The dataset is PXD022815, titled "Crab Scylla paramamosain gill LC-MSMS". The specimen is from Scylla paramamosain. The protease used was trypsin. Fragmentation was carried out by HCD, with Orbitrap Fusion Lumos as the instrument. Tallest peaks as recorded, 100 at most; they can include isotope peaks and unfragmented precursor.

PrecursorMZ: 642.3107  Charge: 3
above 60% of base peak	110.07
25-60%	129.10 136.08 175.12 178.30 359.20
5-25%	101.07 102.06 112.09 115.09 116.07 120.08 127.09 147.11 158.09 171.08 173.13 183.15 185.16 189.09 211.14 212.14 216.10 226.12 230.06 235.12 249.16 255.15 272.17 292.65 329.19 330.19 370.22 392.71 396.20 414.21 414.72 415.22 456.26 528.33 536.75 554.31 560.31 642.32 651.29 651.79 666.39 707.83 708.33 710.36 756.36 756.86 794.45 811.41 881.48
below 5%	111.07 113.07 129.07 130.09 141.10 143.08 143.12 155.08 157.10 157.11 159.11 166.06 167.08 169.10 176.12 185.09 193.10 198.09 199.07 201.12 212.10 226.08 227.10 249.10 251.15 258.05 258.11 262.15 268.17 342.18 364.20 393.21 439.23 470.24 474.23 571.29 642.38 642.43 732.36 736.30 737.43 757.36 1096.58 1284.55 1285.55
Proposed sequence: YIHPLGGDEDTPRDSPR [0.99]
Modified residues: none; Calculated monoisotopic mass: 1923.9075 Da; Mass error: +1.4 ppm; Matched intensity: 45%; Backbone bonds with an ion: 9 of 16; Organism: Scylla paramamosain; Precursor neutral mass: 1923.910 Da; Stretches of unproven order: Y1-H3, G6-D8, E9-T11, P12-R13
Assignments: 102.06 is immonium E, 110.07 is immonium H, 111.07 is immonium H isotope, 112.09 is immonium R-NH3, 136.08 is immonium Y, 157.11 is y1-H2O, 158.09 is y1-NH3, 175.12 is y1, 176.12 is y1 isotope, 249.16 is a2, 255.15 is y2-NH3, 268.17 is internal PLG, 272.17 is y2, 342.18 is y3-NH3, 359.20 is y3, 364.20 is y6++, 396.20 is b3-H2O, 414.21 is b3, 470.24 is internal DTPR, 474.23 is y4, 536.75 is y9++, 651.29 is y12++, 651.79 is y12++ isotope, 707.83 is y13++, 708.33 is y13++ isotope, 710.36 is y6-NH3, 756.36 is y14++, 756.86 is y14++ isotope, 757.36 is y14++ 2nd isotope, 811.41 is y7-NH3, 1284.55 is y12-NH3, 1285.55 is y12-NH3 isotope
Looks chimeric with: STSQSGAPLPSPR, 2+, precursor 642.83. Ions: 189.09 is b2, 456.26 is y4, 666.39 is y6, 737.43 is y7, 794.45 is y8, 881.48 is y9, 1096.58 is y11